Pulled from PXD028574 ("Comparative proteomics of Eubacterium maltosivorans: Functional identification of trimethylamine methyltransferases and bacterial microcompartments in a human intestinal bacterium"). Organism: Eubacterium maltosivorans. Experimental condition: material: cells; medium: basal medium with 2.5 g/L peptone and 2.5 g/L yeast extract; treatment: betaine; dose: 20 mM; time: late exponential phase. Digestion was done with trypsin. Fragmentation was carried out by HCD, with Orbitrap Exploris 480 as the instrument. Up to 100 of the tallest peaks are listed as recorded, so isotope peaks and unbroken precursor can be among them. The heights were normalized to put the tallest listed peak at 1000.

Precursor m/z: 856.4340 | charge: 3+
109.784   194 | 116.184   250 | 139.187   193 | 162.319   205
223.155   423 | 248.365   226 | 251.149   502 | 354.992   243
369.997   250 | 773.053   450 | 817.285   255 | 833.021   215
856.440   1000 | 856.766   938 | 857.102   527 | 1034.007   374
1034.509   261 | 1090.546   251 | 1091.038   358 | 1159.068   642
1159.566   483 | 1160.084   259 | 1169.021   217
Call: HIHLSTEEGANYNLKDGDIVSVR - possible
Measured neutral mass: 2566.280 Da
Peak labels: 223.155 a2, 251.149 b2, 773.053 y21^3, 1034.007 y19^2, 1034.509 y19^2 iso1, 1090.546 y20^2, 1159.068 y21^2, 1159.566 y21^2 iso1